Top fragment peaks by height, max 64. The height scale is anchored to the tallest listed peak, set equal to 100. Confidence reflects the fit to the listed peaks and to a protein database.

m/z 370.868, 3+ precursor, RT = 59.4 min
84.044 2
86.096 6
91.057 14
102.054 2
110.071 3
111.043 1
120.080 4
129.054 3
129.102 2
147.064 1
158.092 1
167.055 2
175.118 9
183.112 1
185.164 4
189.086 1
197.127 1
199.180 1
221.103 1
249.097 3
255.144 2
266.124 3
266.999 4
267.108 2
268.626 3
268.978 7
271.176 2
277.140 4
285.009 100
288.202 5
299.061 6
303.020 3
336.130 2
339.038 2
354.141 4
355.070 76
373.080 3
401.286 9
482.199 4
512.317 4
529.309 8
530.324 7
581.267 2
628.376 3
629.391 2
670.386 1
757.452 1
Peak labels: {"y1 +R": 175.118, "y2 +I": 288.202, "y3 +L": 401.286, "y4 +E": 530.324, "y5 +V": 629.391, "y6 +Q": 757.452, "b3 +SEH": 354.141, "b4 +Q": 482.199, "b5 +V": 581.267, "y1-NH3": 158.092, "y2-NH3": 271.176, "y4-H2O": 512.317, "b3-H2O": 336.130, "a2": 189.086, "imm(E-H2O)": 84.044, "imm(L/I)": 86.096, "imm(E)": 102.054, "imm(H)": 110.071}
Peptide call: SEHQVELIR, 0.99
PTMs: none | Calculated monoisotopic mass: 1109.5829 Da | Intensity explained: 20% | Backbone bonds with an ion: 6 of 8 | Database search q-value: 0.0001 | Precursor neutral mass: 1109.582 Da

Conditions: Recorded for this sample: organism: Saccharomyces cerevisiae. Peptides were generated by digestion with trypsin. Fragmentation method: HCD.